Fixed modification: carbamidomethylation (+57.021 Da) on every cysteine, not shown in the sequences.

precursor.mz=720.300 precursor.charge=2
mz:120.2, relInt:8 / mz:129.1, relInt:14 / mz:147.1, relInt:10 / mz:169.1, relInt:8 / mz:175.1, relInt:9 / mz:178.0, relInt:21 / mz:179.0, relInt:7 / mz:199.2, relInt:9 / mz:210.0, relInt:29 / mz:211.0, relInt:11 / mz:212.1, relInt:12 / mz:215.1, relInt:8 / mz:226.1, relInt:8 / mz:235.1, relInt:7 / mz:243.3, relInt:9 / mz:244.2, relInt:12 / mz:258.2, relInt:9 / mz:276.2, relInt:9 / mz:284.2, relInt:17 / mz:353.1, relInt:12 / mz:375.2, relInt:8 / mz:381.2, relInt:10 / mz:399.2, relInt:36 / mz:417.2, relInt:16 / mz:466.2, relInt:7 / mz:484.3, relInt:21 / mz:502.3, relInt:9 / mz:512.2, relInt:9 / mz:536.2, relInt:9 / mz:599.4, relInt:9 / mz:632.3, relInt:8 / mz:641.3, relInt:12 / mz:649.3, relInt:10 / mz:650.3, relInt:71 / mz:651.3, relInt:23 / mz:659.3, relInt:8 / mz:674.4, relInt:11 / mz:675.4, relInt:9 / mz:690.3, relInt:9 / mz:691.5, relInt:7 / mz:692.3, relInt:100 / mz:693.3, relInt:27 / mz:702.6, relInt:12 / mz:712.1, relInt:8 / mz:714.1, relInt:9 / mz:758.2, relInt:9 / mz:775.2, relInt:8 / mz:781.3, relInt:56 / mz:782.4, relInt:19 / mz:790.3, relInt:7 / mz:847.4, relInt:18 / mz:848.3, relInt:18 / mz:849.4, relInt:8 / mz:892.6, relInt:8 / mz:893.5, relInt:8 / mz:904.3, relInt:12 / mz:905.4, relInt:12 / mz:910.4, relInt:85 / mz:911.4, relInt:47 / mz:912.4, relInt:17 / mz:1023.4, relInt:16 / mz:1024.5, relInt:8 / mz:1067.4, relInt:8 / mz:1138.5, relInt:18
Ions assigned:
m/z 175.1: y(1) +R
m/z 650.3: y(5)
m/z 781.3: y(6) +M
m/z 910.4: y(7) +E
m/z 1023.4: y(8) +I
m/z 1138.5: y(9) +D
m/z 417.2: b(4)
m/z 659.3: b(6) +IE
m/z 790.3: b(7) +M
m/z 375.2: y(3)-H2O
m/z 536.2: y(4)-NH3
m/z 632.3: y(5)-H2O
m/z 169.1: b(2)-H2O
m/z 284.2: b(3)-H2O
m/z 399.2: b(4)-H2O
m/z 512.2: b(5)-H2O
m/z 641.3: b(6)-H2O
m/z 502.3: a(5)
m/z 712.1: p-NH3 2+
m/z 120.2: immonium F
m/z 651.3: y(5) M+1
m/z 782.4: y(6) M+1
m/z 911.4: y(7) M+1
m/z 1024.5: y(8) M+1
Candidate: EGDDIEMPCAFR
P(correct): 99%
PTMs: only the fixed ones | Chemical formula: C59H90N16O22S2 | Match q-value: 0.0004 | Species: Homo sapiens | Order not fixed by the main ion series: E1-D3, P8-F11

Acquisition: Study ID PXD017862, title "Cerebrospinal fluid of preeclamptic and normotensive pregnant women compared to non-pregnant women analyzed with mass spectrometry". Source species: Homo sapiens. The sample: material: cerebrospinal fluid; clinical group: preeclampsia. Proteolysis: trypsin. Spectra from Orbitrap Fusion Lumos. Fragments were measured at unit resolution, so match them within 0.5 m/z.